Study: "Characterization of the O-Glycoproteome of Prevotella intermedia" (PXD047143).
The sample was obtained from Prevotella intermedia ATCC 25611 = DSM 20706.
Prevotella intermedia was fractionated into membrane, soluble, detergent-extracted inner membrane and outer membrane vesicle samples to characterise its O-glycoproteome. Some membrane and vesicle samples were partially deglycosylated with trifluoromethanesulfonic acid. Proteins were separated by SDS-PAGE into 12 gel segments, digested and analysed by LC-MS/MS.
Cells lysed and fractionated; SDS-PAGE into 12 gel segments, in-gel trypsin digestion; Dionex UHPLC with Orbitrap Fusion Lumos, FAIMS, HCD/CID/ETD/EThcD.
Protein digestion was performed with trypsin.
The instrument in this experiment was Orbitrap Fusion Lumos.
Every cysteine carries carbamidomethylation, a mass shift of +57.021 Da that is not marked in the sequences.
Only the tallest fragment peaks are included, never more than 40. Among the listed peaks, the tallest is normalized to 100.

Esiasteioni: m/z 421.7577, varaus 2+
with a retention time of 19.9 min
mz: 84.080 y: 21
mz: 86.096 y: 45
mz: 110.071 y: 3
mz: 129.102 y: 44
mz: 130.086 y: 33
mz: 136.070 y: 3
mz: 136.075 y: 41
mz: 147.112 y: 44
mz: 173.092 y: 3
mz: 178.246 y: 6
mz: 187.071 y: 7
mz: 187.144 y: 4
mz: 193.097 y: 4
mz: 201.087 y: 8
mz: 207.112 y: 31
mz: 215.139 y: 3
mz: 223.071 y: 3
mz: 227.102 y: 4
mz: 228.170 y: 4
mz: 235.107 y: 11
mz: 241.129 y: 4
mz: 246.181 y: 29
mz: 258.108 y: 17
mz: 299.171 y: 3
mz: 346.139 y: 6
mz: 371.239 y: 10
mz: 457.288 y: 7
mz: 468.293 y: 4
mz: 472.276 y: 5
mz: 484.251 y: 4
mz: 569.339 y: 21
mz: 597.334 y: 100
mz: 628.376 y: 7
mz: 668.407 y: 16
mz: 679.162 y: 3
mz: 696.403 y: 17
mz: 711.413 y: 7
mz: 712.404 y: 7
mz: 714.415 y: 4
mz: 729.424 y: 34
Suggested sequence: ITRPEVK, probability 99%
PTMs: none; Molecular formula: C37H67N11O11; Calculated monoisotopic mass: 841.5022 Da; Precursor error: -1.5 ppm; Explained intensity: 74%; Bonds covered: 6 of 6; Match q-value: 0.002; Precursor neutral mass: 841.501 Da; Cleavage: one end was not made by the enzyme
Peak assignments:
mz: 84.080 y: 21 annotation: imm(K-17)
mz: 86.096 y: 45 annotation: imm(L/I)
mz: 110.071 y: 3 annotation: n/a
mz: 129.102 y: 44 annotation: y1-18
mz: 130.086 y: 33 annotation: y1-17
mz: 136.070 y: 3 annotation: n/a
mz: 136.075 y: 41 annotation: n/a
mz: 147.112 y: 44 annotation: y1
mz: 173.092 y: 3 annotation: n/a
mz: 178.246 y: 6 annotation: n/a
mz: 187.071 y: 7 annotation: n/a
mz: 187.144 y: 4 annotation: a2
mz: 193.097 y: 4 annotation: n/a
mz: 201.087 y: 8 annotation: n/a
mz: 207.112 y: 31 annotation: n/a
mz: 215.139 y: 3 annotation: b2
mz: 223.071 y: 3 annotation: n/a
mz: 227.102 y: 4 annotation: int(PE)
mz: 228.170 y: 4 annotation: y2-18
mz: 235.107 y: 11 annotation: n/a
mz: 241.129 y: 4 annotation: n/a
mz: 246.181 y: 29 annotation: y2
mz: 258.108 y: 17 annotation: n/a
mz: 299.171 y: 3 annotation: b5^2
mz: 346.139 y: 6 annotation: n/a
mz: 371.239 y: 10 annotation: b3
mz: 457.288 y: 7 annotation: n/a
mz: 468.293 y: 4 annotation: b4
mz: 472.276 y: 5 annotation: y4
mz: 484.251 y: 4 annotation: int(TRPE)
mz: 569.339 y: 21 annotation: a5
mz: 597.334 y: 100 annotation: b5
mz: 628.376 y: 7 annotation: y5
mz: 668.407 y: 16 annotation: a6
mz: 679.162 y: 3 annotation: n/a
mz: 696.403 y: 17 annotation: b6
mz: 711.413 y: 7 annotation: y6-18
mz: 712.404 y: 7 annotation: y6-17
mz: 714.415 y: 4 annotation: n/a
mz: 729.424 y: 34 annotation: y6